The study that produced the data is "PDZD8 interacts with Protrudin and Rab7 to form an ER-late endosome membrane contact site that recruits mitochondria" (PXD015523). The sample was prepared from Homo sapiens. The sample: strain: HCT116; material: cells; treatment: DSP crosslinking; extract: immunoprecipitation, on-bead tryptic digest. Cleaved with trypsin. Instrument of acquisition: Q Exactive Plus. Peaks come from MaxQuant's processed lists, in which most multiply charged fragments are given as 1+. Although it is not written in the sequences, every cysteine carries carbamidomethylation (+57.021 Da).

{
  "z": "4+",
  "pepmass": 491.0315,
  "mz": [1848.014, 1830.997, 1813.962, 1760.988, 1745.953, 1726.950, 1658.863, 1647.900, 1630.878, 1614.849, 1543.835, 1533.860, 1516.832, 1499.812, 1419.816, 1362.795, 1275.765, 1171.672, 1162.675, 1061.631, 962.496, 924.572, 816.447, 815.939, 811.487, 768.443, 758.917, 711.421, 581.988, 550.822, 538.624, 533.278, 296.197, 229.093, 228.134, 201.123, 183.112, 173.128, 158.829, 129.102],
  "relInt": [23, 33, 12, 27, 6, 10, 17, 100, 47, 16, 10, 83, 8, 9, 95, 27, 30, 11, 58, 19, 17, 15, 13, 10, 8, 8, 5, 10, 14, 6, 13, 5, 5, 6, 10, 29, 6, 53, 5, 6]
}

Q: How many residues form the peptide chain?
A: The peptide is 18 residues long.

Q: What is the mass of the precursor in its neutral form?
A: It is 1960.097 Da, since (m/z − 1.00728) × 4 gives that value.

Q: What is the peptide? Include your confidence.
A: LSLNNGSITHLVIRPNGR, 99%

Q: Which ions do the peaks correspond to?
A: 173.128 -> a_2, 183.112 -> b_2-H2O, 201.123 -> b_2, 228.134 -> int. LN, 229.093 -> int. NN, 296.197 -> b_3-H2O, 758.917 -> y_14-NH3(2+), 811.487 -> y_7, 815.939 -> y_15-NH3(2+), 816.447 -> y_15-NH3(2+) isotope, 924.572 -> y_8, 1061.631 -> y_9, 1162.675 -> y_10, 1275.765 -> y_11, 1419.816 -> y_13, 1516.832 -> y_14-NH3, 1533.860 -> y_14, 1630.878 -> y_15-NH3, 1647.900 -> y_15, 1760.988 -> y_16, 1830.997 -> y_17-NH3, 1848.014 -> y_17

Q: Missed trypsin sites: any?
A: Missed sites: 0.

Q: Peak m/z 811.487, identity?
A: The annotation at m/z 811.487 is y_7, which stands for the last 7 residues (VIRPNGR), charge 1+.

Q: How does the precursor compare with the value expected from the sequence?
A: Taking 491.0314 as the calculated m/z, the error equals +0.1 ppm.

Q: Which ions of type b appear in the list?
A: b2.